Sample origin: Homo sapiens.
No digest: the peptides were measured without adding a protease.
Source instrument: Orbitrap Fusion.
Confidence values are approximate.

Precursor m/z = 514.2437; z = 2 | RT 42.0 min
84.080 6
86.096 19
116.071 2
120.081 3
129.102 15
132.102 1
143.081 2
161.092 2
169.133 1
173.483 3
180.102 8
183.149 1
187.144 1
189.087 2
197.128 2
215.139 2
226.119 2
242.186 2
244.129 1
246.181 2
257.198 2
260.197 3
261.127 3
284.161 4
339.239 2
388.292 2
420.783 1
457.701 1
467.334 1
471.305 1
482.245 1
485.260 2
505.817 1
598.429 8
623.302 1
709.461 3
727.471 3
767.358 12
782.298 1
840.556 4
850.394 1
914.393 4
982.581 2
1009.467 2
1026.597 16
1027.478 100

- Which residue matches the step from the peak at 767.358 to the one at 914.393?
  That is a gap of 147.035, so it matches methionine (M) with oxidation (residue mass 147.035).

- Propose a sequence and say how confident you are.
  LM[+15.9949]GSFDDKV (confidence 99%)

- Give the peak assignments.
  84.080 is K-NH3 immonium | 86.096 is L/I immonium | 120.081 is F immonium | 197.128 is b2-CH4SO | 246.181 is y2 | 261.127 is b2 | 457.701 is y8 2+ | 482.245 is p-CH4SO 2+ | 623.302 is y5 | 767.358 is y7 | 782.298 is b7 | 850.394 is y8-CH4SO | 914.393 is y8 | 1027.478 is p

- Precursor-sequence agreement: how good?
  The mass error is +3.5 ppm, as the calculated m/z is 514.2419.

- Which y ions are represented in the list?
  y2, y5, y7 and y8.

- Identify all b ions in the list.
  b2 and b7.

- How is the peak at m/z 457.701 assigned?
  Peak m/z 457.701 -> y8 2+: the last 8 residues (MGSFDDKV), charge 2+.